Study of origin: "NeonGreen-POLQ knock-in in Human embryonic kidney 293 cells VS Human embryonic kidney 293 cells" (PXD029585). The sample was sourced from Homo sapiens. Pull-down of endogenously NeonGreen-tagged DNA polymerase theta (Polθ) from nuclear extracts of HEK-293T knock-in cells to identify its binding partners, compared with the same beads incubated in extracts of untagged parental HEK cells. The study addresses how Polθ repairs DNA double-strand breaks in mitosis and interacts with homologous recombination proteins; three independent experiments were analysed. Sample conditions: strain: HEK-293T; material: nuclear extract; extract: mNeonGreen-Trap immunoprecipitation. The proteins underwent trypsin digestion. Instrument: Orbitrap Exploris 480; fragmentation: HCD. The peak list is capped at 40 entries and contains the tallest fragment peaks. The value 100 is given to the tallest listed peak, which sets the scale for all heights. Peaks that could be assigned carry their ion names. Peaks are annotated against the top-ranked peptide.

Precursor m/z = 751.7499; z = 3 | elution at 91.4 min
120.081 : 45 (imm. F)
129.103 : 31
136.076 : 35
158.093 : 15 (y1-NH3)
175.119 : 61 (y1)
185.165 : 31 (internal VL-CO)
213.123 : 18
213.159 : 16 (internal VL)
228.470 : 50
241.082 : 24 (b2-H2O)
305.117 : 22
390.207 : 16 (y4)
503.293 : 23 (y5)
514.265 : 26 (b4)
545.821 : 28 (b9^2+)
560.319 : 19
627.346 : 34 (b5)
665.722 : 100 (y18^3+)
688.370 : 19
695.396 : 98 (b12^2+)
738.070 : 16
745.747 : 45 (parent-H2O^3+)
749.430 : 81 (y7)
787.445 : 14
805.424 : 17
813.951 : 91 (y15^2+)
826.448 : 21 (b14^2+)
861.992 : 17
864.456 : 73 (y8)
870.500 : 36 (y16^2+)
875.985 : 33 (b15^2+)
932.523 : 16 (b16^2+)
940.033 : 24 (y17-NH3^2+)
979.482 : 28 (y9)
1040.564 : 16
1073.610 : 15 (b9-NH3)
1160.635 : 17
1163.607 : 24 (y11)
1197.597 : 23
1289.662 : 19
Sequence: (+42.01)-SEVRLPPLRALDDFVLGSAR - confident, 99%
Modifications: acetylation on the N-terminus; Elemental formula: C100H165N29O30; Calculated mass: 2252.2277 Da; Mass error: +0.1 ppm; Explained intensity: 75%; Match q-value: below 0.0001; Residues the ladder does not order: S1-E2, V3-R4, P6-R9, A10-L11, G17-A19